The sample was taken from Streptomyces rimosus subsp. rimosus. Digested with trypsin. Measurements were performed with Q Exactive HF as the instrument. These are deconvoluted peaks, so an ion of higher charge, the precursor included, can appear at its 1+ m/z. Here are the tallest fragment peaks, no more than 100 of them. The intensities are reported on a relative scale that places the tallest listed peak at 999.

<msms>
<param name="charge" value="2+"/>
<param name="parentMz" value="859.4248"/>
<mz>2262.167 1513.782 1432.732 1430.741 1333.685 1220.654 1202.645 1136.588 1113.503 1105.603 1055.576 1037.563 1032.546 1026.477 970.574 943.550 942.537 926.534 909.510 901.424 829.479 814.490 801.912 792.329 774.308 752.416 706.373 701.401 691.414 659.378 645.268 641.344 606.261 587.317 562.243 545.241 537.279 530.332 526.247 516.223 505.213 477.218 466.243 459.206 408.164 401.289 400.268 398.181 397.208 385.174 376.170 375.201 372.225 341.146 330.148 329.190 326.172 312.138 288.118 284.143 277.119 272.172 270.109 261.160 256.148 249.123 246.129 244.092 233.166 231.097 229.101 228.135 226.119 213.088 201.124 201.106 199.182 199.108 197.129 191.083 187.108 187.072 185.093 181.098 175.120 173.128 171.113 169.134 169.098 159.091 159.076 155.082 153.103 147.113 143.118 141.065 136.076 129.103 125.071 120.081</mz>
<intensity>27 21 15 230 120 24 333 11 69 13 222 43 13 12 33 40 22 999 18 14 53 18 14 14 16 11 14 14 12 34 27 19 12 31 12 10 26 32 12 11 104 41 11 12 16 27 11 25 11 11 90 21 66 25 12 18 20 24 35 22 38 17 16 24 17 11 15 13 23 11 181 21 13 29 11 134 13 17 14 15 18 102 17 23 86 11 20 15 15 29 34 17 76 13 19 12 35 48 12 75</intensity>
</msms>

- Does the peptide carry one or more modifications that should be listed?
  No, nothing to report.

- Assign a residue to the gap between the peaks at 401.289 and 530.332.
  Gap: 129.043 | Match: glutamate (E) | Residue mass: 129.043

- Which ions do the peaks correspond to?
  - 175.120: y1
- 401.289: y3
- 530.332: y4
- 659.378: y5
- 829.479: y7
- 926.534: y8
- 1055.576: y9
- 1202.645: y10
- 1333.685: y11
- 1430.741: y12
- 187.072: b2
- 288.118: b3
- 385.174: b4
- 792.329: b7
- 909.510: y8-NH3
- 1037.563: y9-H2O
- 1513.782: y13-H2O
- 270.109: b3-H2O
- 645.268: b6-H2O
- 774.308: b7-H2O
- 159.076: a2
- 143.118: int GL-CO
- 155.082: int PG
- 171.113: int GL
- 181.098: int TP-H2O
- 199.108: int TP
- 201.106: int PM-CO
- 213.088: int ET-H2O
- 229.101: int PM
- 231.097: int ET
- 249.123: int FE-CO
- 277.119: int FE
- 312.138: int TPM-H2O
- 330.148: int TPM
- 376.170: int PMF
- 397.208: int EPGL
- 477.218: int TPMF
- 505.213: int PMFE
- 120.081: imm F

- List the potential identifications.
  * GETPMFEPGLEELLR	99%